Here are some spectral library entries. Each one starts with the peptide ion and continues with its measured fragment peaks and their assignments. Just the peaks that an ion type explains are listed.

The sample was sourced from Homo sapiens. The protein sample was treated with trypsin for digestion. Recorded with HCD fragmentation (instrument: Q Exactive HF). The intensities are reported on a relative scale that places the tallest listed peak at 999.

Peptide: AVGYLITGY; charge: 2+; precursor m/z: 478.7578
(131.081 75)[internal-TG-CO] (136.075 959)[imm(Y)] (143.117 462)[a2] (159.076 207)[internal-TG] (171.112 218)[b2] (182.080 999)[y1] (187.143 53)[internal-IT-CO] (199.179 50)[internal-LI-CO] (215.139 111)[internal-IT] (221.091 212)[y2-H2O]
(227.174 67)[internal-LI] (228.133 142)[b3] (239.101 600)[y2] (249.158 48)[internal-YL-CO] (277.152 49)[internal-YL] (320.157 84)[internal-VGY] (322.137 53)[y3-H2O] (334.174 334)[internal-GYL] (340.148 188)[y3] (363.200 144)[a4]
(391.197 101)[b4] (433.241 51)[internal-VGYL] (435.222 57)[y4-H2O] (476.285 107)[a5] (504.279 99)[b5]
Posterior probability: 0.99

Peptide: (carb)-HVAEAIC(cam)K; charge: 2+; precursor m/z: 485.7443
(129.102 324)[y1-H2O] (130.086 168)[y1-NH3] (133.043 221)[imm(C(cam))] (147.113 256)[y1] (153.077 427)[a1] (181.072 580)[b1] (201.087 91)[internal-AE] (280.140 220)[b2] (289.132 165)[y2-H2O] (290.117 112)[y2-NH3]
(307.143 999)[y2] (371.191 111)[internal-VAEA] (385.207 65)[internal-AEAI] (420.226 165)[y3] (477.229 114)[precursor-NH3²⁺] (491.264 185)[y4] (551.255 144)[b5] (620.306 215)[y5] (691.342 557)[y6] (790.412 282)[y7]
Posterior probability: 0.90

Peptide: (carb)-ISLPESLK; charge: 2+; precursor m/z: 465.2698
(129.102 745)[a1] (130.086 40)[y1-NH3] (147.112 85)[y1] (157.096 239)[b1] (173.128 103)[internal-SL-CO] (183.112 69)[internal-SL-H2O] (199.107 41)[internal-PE-CO] (201.123 87)[internal-SL] (226.117 161)[b2-H2O] (227.101 134)[internal-PE]
(244.128 128)[b2] (260.195 39)[y2] (287.164 65)[y5²⁺] (296.122 76)[internal-PES-H2O] (314.133 195)[internal-PES] (339.202 34)[b3-H2O] (347.227 222)[y3] (427.216 87)[internal-SLPE] (476.272 50)[y4] (555.311 71)[y5-H2O]
(573.321 999)[y5] (686.404 156)[y6] (773.436 610)[y7] (783.424 31)[b7]
Posterior probability: 0.85